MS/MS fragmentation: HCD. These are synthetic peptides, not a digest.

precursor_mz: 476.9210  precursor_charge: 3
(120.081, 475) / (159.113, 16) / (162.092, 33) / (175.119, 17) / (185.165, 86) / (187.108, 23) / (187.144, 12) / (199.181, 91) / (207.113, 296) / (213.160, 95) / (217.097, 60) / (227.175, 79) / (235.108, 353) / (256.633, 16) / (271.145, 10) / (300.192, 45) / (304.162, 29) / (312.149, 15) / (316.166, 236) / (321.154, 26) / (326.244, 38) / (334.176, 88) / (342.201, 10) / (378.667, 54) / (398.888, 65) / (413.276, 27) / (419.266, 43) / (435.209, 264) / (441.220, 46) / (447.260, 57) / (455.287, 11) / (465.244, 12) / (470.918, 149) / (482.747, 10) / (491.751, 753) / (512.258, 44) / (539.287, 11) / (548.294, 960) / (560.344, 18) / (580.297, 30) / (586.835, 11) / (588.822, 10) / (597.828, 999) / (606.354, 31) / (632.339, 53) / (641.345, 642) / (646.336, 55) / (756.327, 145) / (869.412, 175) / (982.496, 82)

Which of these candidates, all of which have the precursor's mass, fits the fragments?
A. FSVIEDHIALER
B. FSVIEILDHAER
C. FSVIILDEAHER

The answer is C. The b and y ions that match come to 10 for A, 12 for B and 19 for C.

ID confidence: 99%
Annotation: 120.08 = immonium F; 159.11 = internal SV-28; 175.12 = y1; 185.17 = internal VI-28; 187.11 = internal SV; 199.18 = internal II-28; 207.11 = a2; 213.16 = internal VI; 217.10 = b2-18; 227.18 = internal II; 235.11 = b2; 256.63 = y4^2; 300.19 = internal SVI; 304.16 = y2; 312.15 = y5-18^2; 316.17 = b3-18; 321.15 = y5^2; 326.24 = internal VII; 334.18 = b3; 342.20 = internal ILD; 378.67 = y6^2; 398.89 = y10^3; 413.28 = internal SVII; 419.27 = a4; 435.21 = y7^2; 441.22 = y3; 447.26 = b4; 455.29 = internal IILD; 470.92 = prec-18^3; 482.75 = y8-18^2; 491.75 = y8^2; 512.26 = y4; 539.29 = y9-18^2; 548.29 = y9^2; 560.34 = b5; 588.82 = y10-18^2; 597.83 = y10^2; 632.34 = y11-18^2; 641.35 = y11^2; 756.33 = y6; 869.41 = y7; 982.50 = y8